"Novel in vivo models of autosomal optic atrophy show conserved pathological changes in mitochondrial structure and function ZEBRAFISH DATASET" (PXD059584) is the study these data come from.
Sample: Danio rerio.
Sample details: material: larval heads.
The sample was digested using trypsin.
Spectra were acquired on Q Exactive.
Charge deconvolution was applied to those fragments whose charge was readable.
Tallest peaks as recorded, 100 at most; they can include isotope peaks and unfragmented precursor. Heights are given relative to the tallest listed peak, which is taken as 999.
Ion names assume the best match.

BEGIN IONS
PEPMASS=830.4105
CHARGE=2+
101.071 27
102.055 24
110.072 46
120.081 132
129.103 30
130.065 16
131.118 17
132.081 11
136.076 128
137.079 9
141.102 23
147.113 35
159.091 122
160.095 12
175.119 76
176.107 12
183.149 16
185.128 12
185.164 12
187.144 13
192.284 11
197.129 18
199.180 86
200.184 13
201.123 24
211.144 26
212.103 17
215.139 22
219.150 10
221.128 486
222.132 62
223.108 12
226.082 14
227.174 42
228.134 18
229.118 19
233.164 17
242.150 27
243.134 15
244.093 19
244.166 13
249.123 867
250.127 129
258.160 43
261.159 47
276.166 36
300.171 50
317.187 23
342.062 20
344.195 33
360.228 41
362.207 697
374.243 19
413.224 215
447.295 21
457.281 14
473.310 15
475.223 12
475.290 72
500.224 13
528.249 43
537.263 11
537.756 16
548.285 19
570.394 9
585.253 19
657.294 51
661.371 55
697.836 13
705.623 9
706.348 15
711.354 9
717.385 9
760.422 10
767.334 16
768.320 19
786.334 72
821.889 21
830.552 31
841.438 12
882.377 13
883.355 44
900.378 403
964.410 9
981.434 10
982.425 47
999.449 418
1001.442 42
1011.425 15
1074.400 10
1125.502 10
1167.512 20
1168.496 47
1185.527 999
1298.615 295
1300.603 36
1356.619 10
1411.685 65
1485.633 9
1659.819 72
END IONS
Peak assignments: y(1) +R 175.119 | y(2) +T 276.166 | y(3) +H 413.224 | y(4) +D 528.249 | y(5) +E 657.294 | y(6) +E 786.334 | y(7) +N 900.378 | y(8) +V 999.449 | y(8) 2+ 500.224 | y(9) +W 1185.527 | y(10) +I 1298.615 | y(11) +L 1411.685 | y(11) 2+ 706.348 | b(2) +TF 249.123 | b(3) +L 362.207 | b(4) +I 475.290 | b(5) +W 661.371 | y(6)-H2O 768.320 | y(7)-H2O 882.377 | y(7)-NH3 883.355 | y(8)-H2O 981.434 | y(8)-NH3 982.425 | y(9)-H2O 1167.512 | y(9)-NH3 1168.496 | y(11)-NH3 2+ 697.836 | b(3)-H2O 344.195 | b(4)-H2O 457.281 | a(2) 221.128 | a(4) 447.295 | parent-NH3 2+ 821.889 | parent 1659.819 | int(LI-CO) 199.180 | int(NE-H2O) 226.082 | int(LI) 227.174 | int(FL-CO) 233.164 | int(NE) 244.093 | int(FL) 261.159 | int(IW) 300.171 | int(FLI) 374.243 | E immonium 102.055 | H immonium 110.072 | F immonium 120.081 | W immonium 159.091 | W immonium M+1 160.095 | int(LI-CO) M+1 200.184 | a(2) M+1 222.132 | b(2) M+1 250.127
First choice: TFLIWVNEEDHTR, high, 99%
Formula: C75H110N20O23
Matched intensity: 85%
Bond coverage: 11 of 12
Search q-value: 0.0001
Protein: Creatine kinase S-type, mitochondrial (ckmt2a, A0A2R9YJH5)
Taxon: Danio rerio
Observed mass: 1658.806 Da
Stretches of unproven order: T1-F2